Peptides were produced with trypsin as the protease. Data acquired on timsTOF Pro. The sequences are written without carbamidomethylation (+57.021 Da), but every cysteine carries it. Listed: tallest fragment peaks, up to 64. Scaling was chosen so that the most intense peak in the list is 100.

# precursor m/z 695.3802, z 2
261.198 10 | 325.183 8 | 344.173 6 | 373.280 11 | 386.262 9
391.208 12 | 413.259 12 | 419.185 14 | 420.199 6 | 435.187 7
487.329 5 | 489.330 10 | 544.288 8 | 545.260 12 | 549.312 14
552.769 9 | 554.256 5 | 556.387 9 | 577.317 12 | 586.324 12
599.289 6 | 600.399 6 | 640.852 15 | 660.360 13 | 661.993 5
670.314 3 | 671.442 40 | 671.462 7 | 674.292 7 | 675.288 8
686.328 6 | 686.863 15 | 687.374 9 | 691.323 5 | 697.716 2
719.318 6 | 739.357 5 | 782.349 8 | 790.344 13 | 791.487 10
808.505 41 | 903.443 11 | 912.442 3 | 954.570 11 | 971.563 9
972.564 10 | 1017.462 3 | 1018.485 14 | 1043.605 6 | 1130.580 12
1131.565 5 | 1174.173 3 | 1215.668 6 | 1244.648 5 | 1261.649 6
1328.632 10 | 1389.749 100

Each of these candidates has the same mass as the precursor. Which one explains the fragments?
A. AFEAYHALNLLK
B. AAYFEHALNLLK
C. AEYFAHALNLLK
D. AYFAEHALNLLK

A: AFEAYHALNLLK. The counts of b and y ions that match are 13 for A, 10 for B, 10 for C and 10 for D.

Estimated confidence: 0.99
Fragment matches:
y3: 373.280
b4: 419.185
y4: 487.329
y10-H2O++: 577.317
y10++: 586.324
y5: 600.399
y6: 671.442
precursor-NH3++: 686.863
b6: 719.318
b7: 790.344
y7-NH3: 791.487
y7: 808.505
b8: 903.443
y8: 971.563
y8 M+1: 972.564
b9: 1017.462
b10: 1130.580
precursor: 1389.749